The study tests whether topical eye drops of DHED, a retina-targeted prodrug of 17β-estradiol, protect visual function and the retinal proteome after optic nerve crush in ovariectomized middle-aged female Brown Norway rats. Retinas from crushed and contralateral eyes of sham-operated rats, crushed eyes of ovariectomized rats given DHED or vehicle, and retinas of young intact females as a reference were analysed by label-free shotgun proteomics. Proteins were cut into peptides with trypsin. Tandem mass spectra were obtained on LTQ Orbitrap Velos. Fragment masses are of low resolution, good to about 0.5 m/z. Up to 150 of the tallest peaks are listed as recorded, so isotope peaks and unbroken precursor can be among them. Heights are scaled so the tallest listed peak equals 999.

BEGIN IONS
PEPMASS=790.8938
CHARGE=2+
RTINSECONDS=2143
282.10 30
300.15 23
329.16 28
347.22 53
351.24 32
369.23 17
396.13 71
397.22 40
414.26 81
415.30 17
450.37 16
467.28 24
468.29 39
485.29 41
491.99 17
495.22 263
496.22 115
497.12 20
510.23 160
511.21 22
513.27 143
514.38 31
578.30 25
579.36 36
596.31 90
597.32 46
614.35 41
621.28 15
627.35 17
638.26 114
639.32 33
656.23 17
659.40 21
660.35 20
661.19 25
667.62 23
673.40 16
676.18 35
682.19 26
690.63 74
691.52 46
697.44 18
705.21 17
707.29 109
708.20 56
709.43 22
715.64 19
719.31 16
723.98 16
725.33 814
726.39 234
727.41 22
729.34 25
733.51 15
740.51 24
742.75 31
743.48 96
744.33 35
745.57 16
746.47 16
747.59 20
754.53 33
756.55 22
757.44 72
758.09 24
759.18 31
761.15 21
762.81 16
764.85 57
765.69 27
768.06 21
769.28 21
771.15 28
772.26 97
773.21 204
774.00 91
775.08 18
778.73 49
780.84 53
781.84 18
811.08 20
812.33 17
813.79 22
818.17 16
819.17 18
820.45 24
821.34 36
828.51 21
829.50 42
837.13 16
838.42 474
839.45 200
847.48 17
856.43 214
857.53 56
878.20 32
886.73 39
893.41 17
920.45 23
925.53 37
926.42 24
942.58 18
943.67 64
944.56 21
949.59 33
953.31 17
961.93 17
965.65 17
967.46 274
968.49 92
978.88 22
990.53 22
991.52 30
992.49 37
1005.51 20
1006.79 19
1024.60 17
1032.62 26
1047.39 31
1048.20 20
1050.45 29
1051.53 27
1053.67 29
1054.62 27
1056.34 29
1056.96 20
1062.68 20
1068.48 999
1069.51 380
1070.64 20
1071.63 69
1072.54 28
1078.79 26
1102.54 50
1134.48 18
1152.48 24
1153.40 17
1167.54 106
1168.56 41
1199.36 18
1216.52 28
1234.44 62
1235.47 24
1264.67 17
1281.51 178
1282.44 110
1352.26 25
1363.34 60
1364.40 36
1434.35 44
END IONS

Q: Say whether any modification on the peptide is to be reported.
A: None.

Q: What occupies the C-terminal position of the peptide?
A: K = lysine.

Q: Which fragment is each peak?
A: 347.22 y(3) +EAK; 510.23 y(4) +Y; 638.26 y(5) +Q; 725.33 y(6) +S; 838.42 y(7) +I; 967.46 y(8) +E; 1068.48 y(9) +T; 1167.54 y(10) +V; 1281.51 y(11) +N; 300.15 b(3) +EAV; 414.26 b(4) +N; 513.27 b(5) +V; 614.35 b(6) +T; 743.48 b(7) +E; 856.43 b(8) +I; 1071.63 b(10) +SQ; 329.16 y(3)-H2O; 707.29 y(6)-H2O; 820.45 y(7)-H2O; 821.34 y(7)-NH3; 1050.45 y(9)-H2O; 282.10 b(3)-H2O; 396.13 b(4)-H2O; 495.22 b(5)-H2O; 596.31 b(6)-H2O; 925.53 b(9)-H2O; 1216.52 b(11)-H2O; 485.29 a(5); 415.30 b(4) M+1; 511.21 y(4) M+1; 514.38 b(5) M+1; 639.32 y(5) M+1; 708.20 y(6)-H2O M+1; 726.39 y(6) M+1; 744.33 b(7) M+1; 857.53 b(8) M+1; 968.49 y(8) M+1; 1069.51 y(9) M+1; 1072.54 b(10) M+1; 1168.56 y(10) M+1; 1282.44 y(11) M+1

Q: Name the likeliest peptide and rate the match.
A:
1. EAVNVTEISQYEAK - confident, 99%